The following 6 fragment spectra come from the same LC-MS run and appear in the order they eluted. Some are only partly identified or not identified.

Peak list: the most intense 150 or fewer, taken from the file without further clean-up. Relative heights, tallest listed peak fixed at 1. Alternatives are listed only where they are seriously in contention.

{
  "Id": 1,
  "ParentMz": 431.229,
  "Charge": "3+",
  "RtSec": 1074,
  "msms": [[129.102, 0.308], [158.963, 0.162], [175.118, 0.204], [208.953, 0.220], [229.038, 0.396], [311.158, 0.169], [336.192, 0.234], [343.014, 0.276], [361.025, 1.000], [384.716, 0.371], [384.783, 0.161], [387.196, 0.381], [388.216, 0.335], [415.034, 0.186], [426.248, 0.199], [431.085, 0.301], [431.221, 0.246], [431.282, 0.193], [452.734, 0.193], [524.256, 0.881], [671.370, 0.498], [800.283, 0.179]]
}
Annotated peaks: y1-H2O 129.102 | b5(2+) 311.158 | y7(2+) 336.192 | y8(2+) 384.716 | b3 387.196 | y4 388.216 | b8(2+) 452.734 | b4 524.256 | y7 671.370
What it could be:
* TERHPPVSPSGK (fairly confident)

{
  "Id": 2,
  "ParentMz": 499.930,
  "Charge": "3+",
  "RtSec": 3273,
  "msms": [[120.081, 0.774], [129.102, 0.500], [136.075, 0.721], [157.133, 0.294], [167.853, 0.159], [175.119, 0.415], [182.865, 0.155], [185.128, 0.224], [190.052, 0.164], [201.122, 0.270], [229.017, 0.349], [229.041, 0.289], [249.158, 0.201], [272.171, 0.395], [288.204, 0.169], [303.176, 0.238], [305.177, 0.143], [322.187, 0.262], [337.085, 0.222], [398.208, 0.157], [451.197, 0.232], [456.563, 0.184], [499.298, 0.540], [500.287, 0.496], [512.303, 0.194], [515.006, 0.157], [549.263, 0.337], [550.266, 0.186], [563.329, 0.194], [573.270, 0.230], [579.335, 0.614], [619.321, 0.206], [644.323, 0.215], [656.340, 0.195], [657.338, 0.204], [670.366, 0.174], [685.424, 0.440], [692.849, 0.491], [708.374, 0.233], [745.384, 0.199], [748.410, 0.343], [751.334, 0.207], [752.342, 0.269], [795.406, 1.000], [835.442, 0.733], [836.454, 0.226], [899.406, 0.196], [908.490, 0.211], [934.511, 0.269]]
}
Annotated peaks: Imm-F 120.081 | y1 175.119 | y2 322.187 | PTDH internal 451.197 | PTDHV internal 550.266 | y4 563.329 | y11(2+) 644.323 | y12(2+) 692.849 | y6 748.410 | y7 835.442 | y8 934.511
What it could be:
* LPTDHVSGQLQFR (confident)

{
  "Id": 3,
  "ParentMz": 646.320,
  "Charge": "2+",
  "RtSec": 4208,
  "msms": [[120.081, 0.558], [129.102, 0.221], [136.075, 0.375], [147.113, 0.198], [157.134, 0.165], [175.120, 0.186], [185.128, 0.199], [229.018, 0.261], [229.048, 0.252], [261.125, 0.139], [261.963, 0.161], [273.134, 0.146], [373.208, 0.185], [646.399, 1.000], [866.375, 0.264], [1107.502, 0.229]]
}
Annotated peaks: Imm-F 120.081 | y1-H2O 129.102 | y1 147.113 | a2 157.134 | b2 185.128 | y3 373.208 | y7 866.375 | y10 1107.502
What it could be:
* ALAGLAFC[Carbamidomethyl]DPEK (fairly confident)

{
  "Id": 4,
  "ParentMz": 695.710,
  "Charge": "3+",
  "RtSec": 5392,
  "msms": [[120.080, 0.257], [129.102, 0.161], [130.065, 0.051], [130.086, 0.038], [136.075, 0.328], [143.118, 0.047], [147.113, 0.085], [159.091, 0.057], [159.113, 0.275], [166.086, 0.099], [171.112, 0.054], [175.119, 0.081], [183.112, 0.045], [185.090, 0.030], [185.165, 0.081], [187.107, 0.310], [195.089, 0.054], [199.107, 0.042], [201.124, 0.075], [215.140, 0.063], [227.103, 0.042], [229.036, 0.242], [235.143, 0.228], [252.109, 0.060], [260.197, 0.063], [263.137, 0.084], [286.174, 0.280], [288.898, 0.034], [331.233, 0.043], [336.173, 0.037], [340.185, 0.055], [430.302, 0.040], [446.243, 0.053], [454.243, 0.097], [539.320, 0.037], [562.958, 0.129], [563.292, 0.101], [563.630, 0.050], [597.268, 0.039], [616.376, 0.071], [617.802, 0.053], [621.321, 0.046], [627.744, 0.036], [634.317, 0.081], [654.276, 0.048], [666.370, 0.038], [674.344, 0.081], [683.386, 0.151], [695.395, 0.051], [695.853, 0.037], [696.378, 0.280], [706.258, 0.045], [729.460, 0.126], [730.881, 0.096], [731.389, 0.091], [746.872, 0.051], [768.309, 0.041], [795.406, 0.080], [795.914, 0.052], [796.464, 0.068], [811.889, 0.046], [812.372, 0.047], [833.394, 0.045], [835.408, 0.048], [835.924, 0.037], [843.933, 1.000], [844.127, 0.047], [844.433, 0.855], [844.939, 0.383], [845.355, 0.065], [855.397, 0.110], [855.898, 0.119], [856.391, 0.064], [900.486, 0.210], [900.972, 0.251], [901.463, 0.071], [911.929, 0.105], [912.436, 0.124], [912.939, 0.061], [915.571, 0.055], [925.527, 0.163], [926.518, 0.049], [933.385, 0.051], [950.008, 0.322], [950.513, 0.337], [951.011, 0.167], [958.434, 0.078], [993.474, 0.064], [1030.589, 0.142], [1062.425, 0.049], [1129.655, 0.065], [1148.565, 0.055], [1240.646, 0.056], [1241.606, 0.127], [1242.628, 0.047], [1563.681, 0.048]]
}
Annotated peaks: a2 159.113 | y1 175.119 | b2 187.107 | b3 286.174 | LPE internal 340.185 | y11(2+) 617.802 | y6 634.317 | y12(2+) 674.344 | PELIEL internal 695.395 | y13(2+) 730.881 | y13(2+) isotope 731.389 | y14(2+) 795.406 | y14(2+) isotope 795.914 | y15(2+) 843.933 | y15(2+) isotope 844.433 | y15(2+) 2nd isotope 844.939 | y16(2+) 900.486 | y17(2+) 950.008 | y17(2+) isotope 950.513 | y17(2+) 2nd isotope 951.011
What it could be:
* SVVLPELIELSRDEGSSVR (confident)

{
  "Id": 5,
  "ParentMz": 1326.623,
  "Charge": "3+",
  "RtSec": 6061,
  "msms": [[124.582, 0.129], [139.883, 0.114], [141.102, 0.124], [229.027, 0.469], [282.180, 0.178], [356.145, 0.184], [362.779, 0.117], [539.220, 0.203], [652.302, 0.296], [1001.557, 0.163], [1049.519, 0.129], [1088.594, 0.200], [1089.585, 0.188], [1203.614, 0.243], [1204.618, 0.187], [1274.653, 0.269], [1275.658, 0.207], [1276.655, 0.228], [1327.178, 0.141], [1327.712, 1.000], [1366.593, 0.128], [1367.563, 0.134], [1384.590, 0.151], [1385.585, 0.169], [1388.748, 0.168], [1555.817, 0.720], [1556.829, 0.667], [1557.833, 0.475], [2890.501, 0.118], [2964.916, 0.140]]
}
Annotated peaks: PAL internal 282.180 | PEE internal 356.145 | b6 539.220 | b7 652.302 | y9 1001.557 | y10 1088.594 | y11 1203.614 | y11 isotope 1204.618 | y12 1274.653 | y12 isotope 1275.658 | y12 2nd isotope 1276.655 | b15 1384.590 | b15 isotope 1385.585 | y15 1555.817 | y15 isotope 1556.829 | y15 2nd isotope 1557.833
What it could be:
* DSAAGHLPGSESSSTPGNGATPEEWPALADSPTTLTEALR (tentative)

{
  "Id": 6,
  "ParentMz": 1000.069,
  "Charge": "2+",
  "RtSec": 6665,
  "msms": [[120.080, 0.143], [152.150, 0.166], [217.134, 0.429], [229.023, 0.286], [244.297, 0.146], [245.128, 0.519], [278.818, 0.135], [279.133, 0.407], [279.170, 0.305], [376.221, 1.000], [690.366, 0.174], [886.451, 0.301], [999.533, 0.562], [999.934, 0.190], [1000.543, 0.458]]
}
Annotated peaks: Imm-F 120.080 | PF-CO internal 217.134 | PF internal 245.128 | y2 279.170 | y3 376.221 | b13-H2O(2+) 690.366 | b8 886.451
What it could be:
* DTLLGEKELPLTSLLPFL (tentative)

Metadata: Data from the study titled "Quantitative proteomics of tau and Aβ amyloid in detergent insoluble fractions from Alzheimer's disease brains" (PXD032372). The sample derives from Homo sapiens. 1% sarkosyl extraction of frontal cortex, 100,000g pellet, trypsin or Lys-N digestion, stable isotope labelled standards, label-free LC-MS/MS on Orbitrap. Sample conditions: material: frontal cortex; clinical group: Alzheimer's disease. The protease used was trypsin. Acquired on Orbitrap Eclipse with HCD.